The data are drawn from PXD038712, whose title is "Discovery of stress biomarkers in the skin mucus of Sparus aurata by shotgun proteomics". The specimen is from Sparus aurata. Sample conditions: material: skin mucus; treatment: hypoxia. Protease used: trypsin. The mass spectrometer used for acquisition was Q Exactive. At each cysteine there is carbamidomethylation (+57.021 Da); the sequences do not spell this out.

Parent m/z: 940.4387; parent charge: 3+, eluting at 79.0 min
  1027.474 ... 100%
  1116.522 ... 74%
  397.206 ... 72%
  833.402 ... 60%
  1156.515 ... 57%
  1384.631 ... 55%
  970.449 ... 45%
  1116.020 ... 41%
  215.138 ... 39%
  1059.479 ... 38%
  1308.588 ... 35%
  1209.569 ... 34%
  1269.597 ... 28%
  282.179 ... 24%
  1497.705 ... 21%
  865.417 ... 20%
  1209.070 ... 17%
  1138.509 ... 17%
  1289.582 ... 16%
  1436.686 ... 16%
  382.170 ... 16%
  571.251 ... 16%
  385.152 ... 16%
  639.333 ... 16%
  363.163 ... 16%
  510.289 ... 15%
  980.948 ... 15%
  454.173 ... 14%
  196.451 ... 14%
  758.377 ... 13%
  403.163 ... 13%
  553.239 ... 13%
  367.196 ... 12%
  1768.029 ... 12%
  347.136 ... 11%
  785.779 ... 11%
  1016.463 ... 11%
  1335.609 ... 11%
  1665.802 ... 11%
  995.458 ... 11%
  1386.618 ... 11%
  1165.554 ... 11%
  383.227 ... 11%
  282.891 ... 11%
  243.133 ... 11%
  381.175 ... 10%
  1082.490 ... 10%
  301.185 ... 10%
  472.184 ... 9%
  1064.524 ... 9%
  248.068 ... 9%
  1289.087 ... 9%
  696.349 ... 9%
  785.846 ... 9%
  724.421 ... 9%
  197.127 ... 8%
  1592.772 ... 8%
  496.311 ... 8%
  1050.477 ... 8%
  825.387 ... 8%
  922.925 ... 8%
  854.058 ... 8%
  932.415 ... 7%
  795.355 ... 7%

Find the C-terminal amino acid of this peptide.
Lysine, K.

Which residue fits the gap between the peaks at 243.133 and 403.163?
The step is 160.030; cysteine (C) with carbamidomethylation has residue mass 160.031 and matches it.

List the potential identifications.
ELCSVISADDHGVKPESPESSVEGYK
Certainty: very strong

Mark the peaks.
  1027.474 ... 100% [none]
  1116.522 ... 74% [y21 2+ iso1]
  397.206 ... 72% [none]
  833.402 ... 60% [none]
  1156.515 ... 57% [none]
  1384.631 ... 55% [none]
  970.449 ... 45% [none]
  1116.020 ... 41% [y21 2+]
  215.138 ... 39% [a2]
  1059.479 ... 38% [y20 2+]
  1308.588 ... 35% [y12]
  1209.569 ... 34% [y23 2+ iso1]
  1269.597 ... 28% [none]
  282.179 ... 24% [none]
  1497.705 ... 21% [none]
  865.417 ... 20% [y16 2+]
  1209.070 ... 17% [y23 2+]
  1138.509 ... 17% [none]
  1289.582 ... 16% [y24 2+ iso1]
  1436.686 ... 16% [y13]
  382.170 ... 16% [none]
  571.251 ... 16% [b5-H2O]
  385.152 ... 16% [b3-H2O]
  639.333 ... 16% [none]
  363.163 ... 16% [none]
  510.289 ... 15% [none]
  980.948 ... 15% [none]
  454.173 ... 14% [none]
  196.451 ... 14% [none]
  758.377 ... 13% [none]
  403.163 ... 13% [b3]
  553.239 ... 13% [none]
  367.196 ... 12% [y3]
  1768.029 ... 12% [none]
  347.136 ... 11% [int CSV]
  785.779 ... 11% [none]
  1016.463 ... 11% [none]
  1335.609 ... 11% [none]
  1665.802 ... 11% [none]
  995.458 ... 11% [y9]
  1386.618 ... 11% [none]
  1165.554 ... 11% [y22 2+]
  383.227 ... 11% [none]
  282.891 ... 11% [none]
  243.133 ... 11% [b2]
  381.175 ... 10% [none]
  1082.490 ... 10% [y10]
  301.185 ... 10% [none]
  472.184 ... 9% [b4-H2O]
  1064.524 ... 9% [none]
  248.068 ... 9% [none]
  1289.087 ... 9% [y24 2+]
  696.349 ... 9% [none]
  785.846 ... 9% [none]
  724.421 ... 9% [none]
  197.127 ... 8% [none]
  1592.772 ... 8% [y15]
  496.311 ... 8% [none]
  1050.477 ... 8% [y20-H2O 2+]
  825.387 ... 8% [none]
  922.925 ... 8% [y17 2+]
  854.058 ... 8% [none]
  932.415 ... 7% [none]
  795.355 ... 7% [none]
Probable co-eluting peptide: LTPAIDIEGPDTNNQGPK/2 at m/z 940.47, with y3 at 301.185 | b4 at 383.227 | b5 at 496.311 | b7 at 724.421 | y7 at 758.377 | y9 at 970.449 | y10 at 1027.474 | y11 at 1156.515 | y12 at 1269.597 | y13 at 1384.631 | y14 at 1497.705 | y16 at 1665.802